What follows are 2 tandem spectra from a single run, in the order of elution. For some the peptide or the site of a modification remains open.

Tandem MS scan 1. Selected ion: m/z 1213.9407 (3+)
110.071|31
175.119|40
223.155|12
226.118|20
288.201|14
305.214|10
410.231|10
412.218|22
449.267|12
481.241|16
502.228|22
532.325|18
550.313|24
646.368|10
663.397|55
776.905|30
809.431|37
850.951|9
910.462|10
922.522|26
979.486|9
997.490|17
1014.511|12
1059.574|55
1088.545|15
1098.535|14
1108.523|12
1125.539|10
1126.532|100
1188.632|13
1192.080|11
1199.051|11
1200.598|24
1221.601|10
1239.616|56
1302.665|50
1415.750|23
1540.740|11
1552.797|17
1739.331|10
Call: (tmtpro)-SGTIC(cam)SSELPGAFEAAGFHLNEHLYNMIIR picked at isotope +1
Certainty: 99%
What each peak is: 175.12 y1 | 288.20 y2 | 532.33 y4 | 646.37 y5 | 809.43 y6 | 922.52 y7 | 1059.57 y8 | 1188.63 y9 | 1302.67 y10 | 1415.75 y11 | 1552.80 y12 | 776.91 y12^2 | 1014.51 y17^2 | 1200.60 y21^2 | 449.27 b2 | 550.31 b3 | 663.40 b4 | 910.46 b6 | 997.49 b7 | 1126.53 b8 | 1239.62 b9 | 1192.08 y21-NH3^2 | 979.49 b7-H2O | 1108.52 b8-H2O | 1221.60 b9-H2O | 1098.54 a8 | 226.12 PGA internal | 502.23 PGAFE internal | 110.07 imm H | 305.21 intact tag

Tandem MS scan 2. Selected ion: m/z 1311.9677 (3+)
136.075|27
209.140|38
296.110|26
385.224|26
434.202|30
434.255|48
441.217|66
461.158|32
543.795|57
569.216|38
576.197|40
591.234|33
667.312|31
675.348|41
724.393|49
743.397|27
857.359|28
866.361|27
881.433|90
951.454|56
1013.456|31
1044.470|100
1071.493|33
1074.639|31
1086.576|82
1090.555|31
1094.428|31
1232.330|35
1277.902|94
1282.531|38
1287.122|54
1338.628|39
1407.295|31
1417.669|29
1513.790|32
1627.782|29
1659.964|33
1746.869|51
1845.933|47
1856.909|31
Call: (tmtpro)-EANFDINQLYDC(cam)NWVVVNC(cam)STPGNFFHVLR picked at isotope +1
Certainty: 60%
Alternatives: something else (prob. 40%)
What each peak is: 1086.58 y9 | 543.80 y9^2 | 1746.87 y15 | 1845.93 y16 | 434.26 b1 | 881.43 b5 | 1627.78 b11 | 1417.67 y12-NH3 | 1090.56 b7-H2O | 385.22 WVV internal | 461.16 C(cam)NW internal | 136.08 imm Y

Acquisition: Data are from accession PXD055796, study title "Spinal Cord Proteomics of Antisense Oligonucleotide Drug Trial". The analysed material came from Homo sapiens. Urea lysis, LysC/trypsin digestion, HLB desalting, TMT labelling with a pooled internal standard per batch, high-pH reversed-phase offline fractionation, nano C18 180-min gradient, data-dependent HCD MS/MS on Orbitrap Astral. The digest was prepared with trypsin. Spectra were acquired by HCD fragmentation; the instrument was Orbitrap Astral.